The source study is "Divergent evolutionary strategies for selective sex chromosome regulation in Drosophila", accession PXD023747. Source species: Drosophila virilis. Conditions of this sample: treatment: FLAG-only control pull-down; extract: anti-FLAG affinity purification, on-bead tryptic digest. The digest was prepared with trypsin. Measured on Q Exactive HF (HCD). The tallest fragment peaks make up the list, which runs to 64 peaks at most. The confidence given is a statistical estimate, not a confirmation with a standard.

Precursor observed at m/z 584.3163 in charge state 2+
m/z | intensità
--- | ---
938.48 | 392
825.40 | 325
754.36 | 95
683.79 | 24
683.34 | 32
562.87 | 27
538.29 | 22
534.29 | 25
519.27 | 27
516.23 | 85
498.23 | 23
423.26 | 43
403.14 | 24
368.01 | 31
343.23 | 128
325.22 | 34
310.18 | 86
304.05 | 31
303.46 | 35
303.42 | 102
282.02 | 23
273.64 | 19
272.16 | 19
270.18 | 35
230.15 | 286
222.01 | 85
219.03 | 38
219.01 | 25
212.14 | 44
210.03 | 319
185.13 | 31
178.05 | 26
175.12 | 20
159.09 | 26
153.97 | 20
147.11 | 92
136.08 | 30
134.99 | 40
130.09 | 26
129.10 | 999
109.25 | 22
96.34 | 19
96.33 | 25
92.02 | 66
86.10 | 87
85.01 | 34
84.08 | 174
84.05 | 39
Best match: TKIASEDLYK, probability 0.99
Modifications: none
Chemical formula: C52H86N12O18
Theoretical neutral mass: 1166.6183 Da
Backbone bonds with an ion: 7 of 9
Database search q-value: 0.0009
Protein match: Ribosome production factor 2 homolog (Dvir\GJ22542, B4M0W7)
Residues: 228-237
Organism: Drosophila virilis
Observed mass: 1166.618 Da
Order taken from the database: T1-K2, S5-E6
Identified fragments: 84.05 = Imm-E-H2O | 84.08 = Imm-K-NH3 | 86.10 = Imm-L/I | 129.10 = y1-H2O | 130.09 = y1-NH3 | 136.08 = Imm-Y | 147.11 = y1 | 212.14 = b2-H2O | 230.15 = b2 | 272.16 = int(IAS) | 310.18 = y2 | 325.22 = b3-H2O | 343.23 = b3 | 403.14 = int(ASED) | 423.26 = y3 | 538.29 = y4 | 754.36 = y6 | 825.40 = y7 | 938.48 = y8